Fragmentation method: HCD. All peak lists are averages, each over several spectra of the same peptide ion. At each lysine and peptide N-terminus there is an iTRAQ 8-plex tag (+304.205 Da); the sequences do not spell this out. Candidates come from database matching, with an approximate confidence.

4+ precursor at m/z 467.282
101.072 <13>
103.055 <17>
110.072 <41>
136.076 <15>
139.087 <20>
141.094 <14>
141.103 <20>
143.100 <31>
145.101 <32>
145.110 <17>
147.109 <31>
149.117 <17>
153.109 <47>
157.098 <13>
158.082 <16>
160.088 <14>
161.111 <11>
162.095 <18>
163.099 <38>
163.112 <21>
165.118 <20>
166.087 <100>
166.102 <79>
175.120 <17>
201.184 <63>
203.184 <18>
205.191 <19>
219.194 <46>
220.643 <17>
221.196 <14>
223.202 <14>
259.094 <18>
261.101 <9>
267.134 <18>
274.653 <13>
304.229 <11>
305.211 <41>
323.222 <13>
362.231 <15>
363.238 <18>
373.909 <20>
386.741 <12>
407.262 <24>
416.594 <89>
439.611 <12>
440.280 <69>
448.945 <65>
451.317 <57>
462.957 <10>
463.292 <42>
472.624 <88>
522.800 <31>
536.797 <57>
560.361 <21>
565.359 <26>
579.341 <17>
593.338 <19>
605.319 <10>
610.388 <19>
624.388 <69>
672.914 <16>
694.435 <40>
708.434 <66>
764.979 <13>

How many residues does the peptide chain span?
The peptide has 11 residues.

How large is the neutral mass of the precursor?
Subtract 1.00728 from the m/z and multiply the result by 4: 1865.099 Da.

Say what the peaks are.
y1 +F 166.087; y2 +T 267.134; b4++ 560.361; b4+++ 373.909; b5++ +Q 624.388; b5+++ 416.594; b6++ +P 672.914; b6+++ 448.945; b7++ +A 708.434; b7+++ 472.624; b8++ +L 764.979; immonium Q 101.072; cleaved tag 305.211

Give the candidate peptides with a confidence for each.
{"KRPEQPALATF": 0.99}

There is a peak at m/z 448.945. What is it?
m/z 448.945 is assigned as b6+++, that is, the first 6 residues (KRPEQP), charge 3+.